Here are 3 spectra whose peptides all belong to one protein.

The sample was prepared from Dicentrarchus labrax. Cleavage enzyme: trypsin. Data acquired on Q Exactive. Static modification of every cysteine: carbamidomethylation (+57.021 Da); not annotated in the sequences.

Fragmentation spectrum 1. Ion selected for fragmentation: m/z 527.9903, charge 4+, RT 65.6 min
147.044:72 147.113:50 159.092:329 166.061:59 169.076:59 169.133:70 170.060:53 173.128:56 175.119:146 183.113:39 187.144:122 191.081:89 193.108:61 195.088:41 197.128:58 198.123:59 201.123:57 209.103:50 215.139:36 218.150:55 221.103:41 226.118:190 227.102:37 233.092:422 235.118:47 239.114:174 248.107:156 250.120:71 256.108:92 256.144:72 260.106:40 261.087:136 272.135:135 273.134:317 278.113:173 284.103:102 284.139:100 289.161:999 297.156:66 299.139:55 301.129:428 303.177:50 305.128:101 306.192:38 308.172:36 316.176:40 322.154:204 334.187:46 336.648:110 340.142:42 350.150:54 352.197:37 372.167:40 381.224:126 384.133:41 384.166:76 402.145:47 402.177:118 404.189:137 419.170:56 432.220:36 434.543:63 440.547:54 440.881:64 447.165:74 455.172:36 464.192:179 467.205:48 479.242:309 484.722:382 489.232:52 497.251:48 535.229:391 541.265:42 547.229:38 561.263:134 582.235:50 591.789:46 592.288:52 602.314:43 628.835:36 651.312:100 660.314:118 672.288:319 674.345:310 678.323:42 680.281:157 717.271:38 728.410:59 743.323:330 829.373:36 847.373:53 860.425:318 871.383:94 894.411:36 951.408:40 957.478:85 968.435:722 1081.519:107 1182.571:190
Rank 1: YNWYYHTLPQAHMDNR, confident
Assigned peaks:
159.09 imm(W)
175.12 y(1)
187.14 TL-CO internal
197.13 TL-H2O internal
198.12 PQ-CO internal
209.10 AH internal
215.14 TL internal
221.10 HT-H2O internal
226.12 PQ internal
239.11 HT internal
250.12 a(2)
261.09 b(2)-NH3
272.14 y(2)-NH3
273.13 NW-CO internal
278.11 b(2)
289.16 y(2)
297.16 PQA internal
301.13 NW internal
322.15 WY-CO internal
334.19 HTL-H2O internal
336.65 y(5)(2+)
340.14 AHM internal
350.15 WY internal
352.20 HTL internal
372.17 y(6)(2+)
384.13 HMD internal
384.17 YHT-H2O internal
402.18 YHT internal
404.19 y(3)
440.55 y(11)(3+)
440.88 y(11)(3+) 13C
447.17 b(3)-NH3
455.17 AHMD internal
464.19 b(3)
484.72 y(8)(2+)
535.23 y(4)
541.27 y(9)(2+)
591.79 y(10)(2+)
592.29 y(10)(2+) 13C
651.31 y(11)-H2O(2+)
660.31 y(11)(2+)
672.29 y(5)
680.28 PQAHMD internal
743.32 y(6)
871.38 y(7)
951.41 y(8)-NH3
968.44 y(8)
1081.52 y(9)
1182.57 y(10)

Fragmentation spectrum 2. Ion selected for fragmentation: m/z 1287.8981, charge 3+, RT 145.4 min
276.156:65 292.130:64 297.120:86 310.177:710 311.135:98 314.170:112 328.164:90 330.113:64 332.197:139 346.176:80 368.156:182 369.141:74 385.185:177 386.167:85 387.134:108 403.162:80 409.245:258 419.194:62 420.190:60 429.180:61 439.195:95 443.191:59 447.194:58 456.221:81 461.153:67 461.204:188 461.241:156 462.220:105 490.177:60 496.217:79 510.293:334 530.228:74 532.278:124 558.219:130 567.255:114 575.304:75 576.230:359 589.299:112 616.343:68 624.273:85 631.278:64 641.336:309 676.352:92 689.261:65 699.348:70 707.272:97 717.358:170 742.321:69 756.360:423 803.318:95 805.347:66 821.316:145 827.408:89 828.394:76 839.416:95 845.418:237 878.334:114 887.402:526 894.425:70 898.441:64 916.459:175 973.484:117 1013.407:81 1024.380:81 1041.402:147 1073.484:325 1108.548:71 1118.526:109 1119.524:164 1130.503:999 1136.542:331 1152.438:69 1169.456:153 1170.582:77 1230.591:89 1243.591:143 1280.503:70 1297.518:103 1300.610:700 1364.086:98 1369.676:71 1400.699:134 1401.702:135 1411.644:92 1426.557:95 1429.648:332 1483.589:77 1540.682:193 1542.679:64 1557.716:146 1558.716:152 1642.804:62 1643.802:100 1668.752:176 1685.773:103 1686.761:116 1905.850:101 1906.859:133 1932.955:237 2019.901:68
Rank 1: AFIEAGQQAGYPFTDDMNGYQQEGLGWMDMTVYK, confident
Assigned peaks:
292.13 YQ internal
310.18 y(2)
314.17 IEA internal
328.16 QQA internal
332.20 b(3)
346.18 PFT internal
368.16 QQE-H2O internal
385.19 AGQQ internal
386.17 QQE internal
409.25 y(3)
420.19 YQQ internal
443.19 QQEG internal
447.19 DMTV internal
461.20 PFTD internal
461.24 b(4)
490.18 GWMD internal
510.29 y(4)
532.28 b(5)
576.23 PFTDD internal
589.30 b(6)
641.34 y(5)
699.35 b(7)-H2O
707.27 PFTDDM internal
717.36 b(7)
756.36 y(6)
827.41 b(8)-H2O
828.39 b(8)-NH3
845.42 b(8)
887.40 y(7)
898.44 b(9)-H2O
916.46 b(9)
973.48 b(10)
1073.48 y(8)
1108.55 a(11)
1118.53 b(11)-H2O
1130.50 y(9)
1136.54 b(11)
1243.59 y(10)
1300.61 y(11)
1411.64 y(12)-H2O
1429.65 y(12)
1540.68 y(13)-NH3
1557.72 y(13)
1558.72 y(13) 13C
1668.75 y(14)-NH3
1685.77 y(14)
1905.85 y(16)
1906.86 y(16) 13C
2019.90 y(17)

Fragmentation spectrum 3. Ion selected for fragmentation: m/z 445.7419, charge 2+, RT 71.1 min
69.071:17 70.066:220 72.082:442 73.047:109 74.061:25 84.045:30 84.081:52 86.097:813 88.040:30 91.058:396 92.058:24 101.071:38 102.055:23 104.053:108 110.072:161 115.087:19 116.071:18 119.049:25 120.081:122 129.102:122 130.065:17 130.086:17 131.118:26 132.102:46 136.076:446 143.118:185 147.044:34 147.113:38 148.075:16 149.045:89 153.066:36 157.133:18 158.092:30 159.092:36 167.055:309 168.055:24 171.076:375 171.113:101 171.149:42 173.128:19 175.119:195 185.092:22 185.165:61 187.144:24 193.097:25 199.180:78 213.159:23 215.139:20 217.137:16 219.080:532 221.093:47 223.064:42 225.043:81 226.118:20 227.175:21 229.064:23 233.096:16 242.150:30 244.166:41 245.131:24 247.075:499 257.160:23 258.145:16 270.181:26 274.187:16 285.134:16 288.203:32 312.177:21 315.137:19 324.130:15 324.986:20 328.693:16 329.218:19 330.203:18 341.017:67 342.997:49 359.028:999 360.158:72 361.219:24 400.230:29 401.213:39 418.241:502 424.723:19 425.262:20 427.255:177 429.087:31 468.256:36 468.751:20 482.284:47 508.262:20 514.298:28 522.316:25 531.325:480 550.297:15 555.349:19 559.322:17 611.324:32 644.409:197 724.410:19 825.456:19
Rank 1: DMLLGSVR, confident
Assigned peaks:
72.08 imm(V)
86.10 imm(L/I)
88.04 a(1)
104.05 imm(M)
143.12 LG-CO internal
158.09 y(1)-NH3
171.11 LG internal
175.12 y(1)
199.18 LL-CO internal
217.14 ML-CO internal
219.08 a(2)
227.18 LL internal
229.06 b(2)-H2O
245.13 ML internal
247.08 b(2)
257.16 y(2)-NH3
258.15 LGS internal
274.19 y(2)
360.16 b(3)
361.22 y(3)
400.23 y(4)-H2O
401.21 y(4)-NH3
418.24 y(4)
514.30 y(5)-NH3
531.33 y(5)
644.41 y(6)

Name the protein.
Choline dehydrogenase (chdh, A0A8P4KQV1).

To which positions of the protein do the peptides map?
DMLLGSVR (106-113), YNWYYHTLPQAHMDNR (133-148), AFIEAGQQAGYPFTDDMNGYQQEGLGWMDMTVYK (231-264).

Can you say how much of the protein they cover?
Of 624 residues, they cover 58 (9%).